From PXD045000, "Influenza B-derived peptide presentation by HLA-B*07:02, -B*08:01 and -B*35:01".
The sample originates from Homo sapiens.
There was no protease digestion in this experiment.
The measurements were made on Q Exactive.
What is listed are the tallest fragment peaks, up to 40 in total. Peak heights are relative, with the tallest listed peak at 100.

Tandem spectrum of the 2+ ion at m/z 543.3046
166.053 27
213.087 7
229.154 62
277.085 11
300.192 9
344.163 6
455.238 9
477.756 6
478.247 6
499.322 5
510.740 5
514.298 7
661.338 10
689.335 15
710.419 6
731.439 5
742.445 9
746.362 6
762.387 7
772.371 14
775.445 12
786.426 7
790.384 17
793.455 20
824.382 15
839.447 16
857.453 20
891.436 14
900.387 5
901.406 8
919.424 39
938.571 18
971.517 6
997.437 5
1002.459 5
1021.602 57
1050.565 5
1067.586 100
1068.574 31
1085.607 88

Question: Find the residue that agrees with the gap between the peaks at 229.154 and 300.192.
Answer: It works out to 71.038, which fits alanine (A) (residue mass 71.037).

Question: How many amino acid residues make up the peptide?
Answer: The peptide is 10 residues long.

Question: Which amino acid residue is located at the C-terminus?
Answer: Leucine or isoleucine, symbol L/I.

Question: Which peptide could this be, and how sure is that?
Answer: M[Oxidation]PVDKAKAPL
Probability correct: 0.99
Lower-ranked matches: nothing close

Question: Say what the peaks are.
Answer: 229.154 y2, 300.192 y3, 344.163 b3, 477.756 b9^2, 499.322 y5, 742.445 y7, 793.455 b8-64, 839.447 b8-18, 857.453 b8, 938.571 y9, 1085.607 prec
Probable co-eluting peptide: SPNRSFTEM[Oxidation], charge 2, m/z 542.74; its peaks: 166.053 y1, 455.238 b4, 689.335 b6, 790.384 b7, 900.387 y7, 919.424 b8, 997.437 y8